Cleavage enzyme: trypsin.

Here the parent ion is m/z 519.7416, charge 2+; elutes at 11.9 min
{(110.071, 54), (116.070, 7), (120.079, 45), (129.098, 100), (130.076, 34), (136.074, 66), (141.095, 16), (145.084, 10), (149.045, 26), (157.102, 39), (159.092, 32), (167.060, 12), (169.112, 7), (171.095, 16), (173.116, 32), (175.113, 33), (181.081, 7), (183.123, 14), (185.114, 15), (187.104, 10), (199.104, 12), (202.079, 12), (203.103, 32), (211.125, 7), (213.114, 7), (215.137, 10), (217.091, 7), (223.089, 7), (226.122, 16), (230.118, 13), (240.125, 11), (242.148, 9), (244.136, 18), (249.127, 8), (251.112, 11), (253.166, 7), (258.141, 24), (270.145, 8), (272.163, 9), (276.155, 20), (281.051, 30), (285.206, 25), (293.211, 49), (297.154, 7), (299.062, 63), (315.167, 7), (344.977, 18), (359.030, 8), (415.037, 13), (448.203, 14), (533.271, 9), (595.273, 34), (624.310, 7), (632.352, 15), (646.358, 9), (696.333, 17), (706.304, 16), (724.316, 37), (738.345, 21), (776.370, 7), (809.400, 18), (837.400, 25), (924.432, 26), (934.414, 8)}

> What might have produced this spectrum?
NSLEFGDEK
How sure: 99%

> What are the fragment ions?
- 120.079: immonium F
- 276.155: y2
- 297.154: b3-H2O
- 315.167: b3
- 448.203: y4
- 595.273: y5
- 706.304: y6-H2O
- 724.316: y6
- 837.400: y7
- 924.432: y8

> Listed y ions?
y2, y4, y5, y6, y7 and y8.